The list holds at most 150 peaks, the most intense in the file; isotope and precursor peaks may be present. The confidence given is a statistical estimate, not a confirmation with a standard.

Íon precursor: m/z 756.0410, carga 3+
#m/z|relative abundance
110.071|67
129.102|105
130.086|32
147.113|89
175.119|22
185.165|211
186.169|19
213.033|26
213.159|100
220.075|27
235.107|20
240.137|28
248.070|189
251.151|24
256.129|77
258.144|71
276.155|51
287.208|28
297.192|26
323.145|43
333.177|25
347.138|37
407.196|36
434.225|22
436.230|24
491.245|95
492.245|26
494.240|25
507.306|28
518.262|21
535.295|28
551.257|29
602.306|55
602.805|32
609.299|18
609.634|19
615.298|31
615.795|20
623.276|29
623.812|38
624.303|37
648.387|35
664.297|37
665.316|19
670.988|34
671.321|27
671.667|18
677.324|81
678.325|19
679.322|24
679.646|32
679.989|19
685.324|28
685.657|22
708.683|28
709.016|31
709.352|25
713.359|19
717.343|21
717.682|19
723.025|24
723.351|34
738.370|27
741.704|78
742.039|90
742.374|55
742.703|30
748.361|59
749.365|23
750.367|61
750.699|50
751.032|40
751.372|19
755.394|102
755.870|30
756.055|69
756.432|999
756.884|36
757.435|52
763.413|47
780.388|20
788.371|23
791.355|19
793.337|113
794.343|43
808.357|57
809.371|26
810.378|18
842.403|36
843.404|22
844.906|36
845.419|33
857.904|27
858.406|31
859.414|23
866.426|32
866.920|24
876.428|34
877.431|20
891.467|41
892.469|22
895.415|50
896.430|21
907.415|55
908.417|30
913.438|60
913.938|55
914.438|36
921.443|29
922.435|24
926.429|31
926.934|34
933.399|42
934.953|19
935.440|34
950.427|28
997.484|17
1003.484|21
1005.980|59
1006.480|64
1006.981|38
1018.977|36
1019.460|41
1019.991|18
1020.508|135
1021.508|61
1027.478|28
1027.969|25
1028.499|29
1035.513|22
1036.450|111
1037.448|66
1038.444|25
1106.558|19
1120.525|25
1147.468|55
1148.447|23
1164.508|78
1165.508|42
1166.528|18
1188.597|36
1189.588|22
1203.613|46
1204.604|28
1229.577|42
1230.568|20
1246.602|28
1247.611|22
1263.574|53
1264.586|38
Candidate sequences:
1) VLGQHLDQEPAKR(cit)EEQMEK (confidence 90%)
Mods: citrullination on R13 | Calculated monoisotopic mass: 2265.1059 Da | Share of listed intensity explained: 33% | Cleavages seen: 15 of 18 | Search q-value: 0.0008 | From protein: Involucrin (IVL, A0ABI0P6Q9) | Position in protein: 351-369 | Organism: Bos taurus | Measured neutral mass: 2265.101 Da | Residues the ladder does not order: V1-L2, G3-Q4, P10-A11
Fragment matches: 110.071 H immonium, 129.102 y1-H2O, 130.086 y1-NH3, 147.113 y1, 185.165 a2, 186.169 a2 13C, 213.159 b2, 258.144 y2-H2O, 276.155 y2, 297.192 internal PAK, 323.145 internal GQH, 407.196 y3, 436.230 internal LGQH, 507.306 a5, 518.262 b5-NH3, 535.295 b5, 615.298 y10-NH3(2+), 615.795 y10-NH3(2+) 13C, 623.812 y10(2+), 648.387 b6, 664.297 y5, 679.322 y11-H2O(2+), 685.324 y17(3+), 685.657 y17(3+) 13C, 750.367 p-NH3(3+), 750.699 p-NH3(3+) 13C, 751.032 p-NH3(3+) 13C2, 751.372 p-NH3(3+) 13C3, 763.413 b7, 793.337 y6, 794.343 y6 13C, 857.904 y14-NH3(2+), 858.406 y14-NH3(2+) 13C, 866.426 b15(2+), 866.920 b15(2+) 13C, 891.467 b8, 892.469 b8 13C, 921.443 b16-H2O(2+), 926.429 y15-NH3(2+), 926.934 y15-NH3(2+) 13C, 933.399 y7-NH3, 934.953 y15(2+), 950.427 y7, 1003.484 b9-NH3, 1018.977 y17-NH3(2+), 1020.508 b9, 1021.508 b9 13C, 1027.478 y17(2+), 1188.597 b11, 1229.577 y10-NH3, 1246.602 y10, 1247.611 y10 13C

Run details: The material is from Bos taurus. The sample: strain: Holstein; material: rumen epithelium. Protease: trypsin. Spectra were recorded on Q Exactive HF using HCD fragmentation.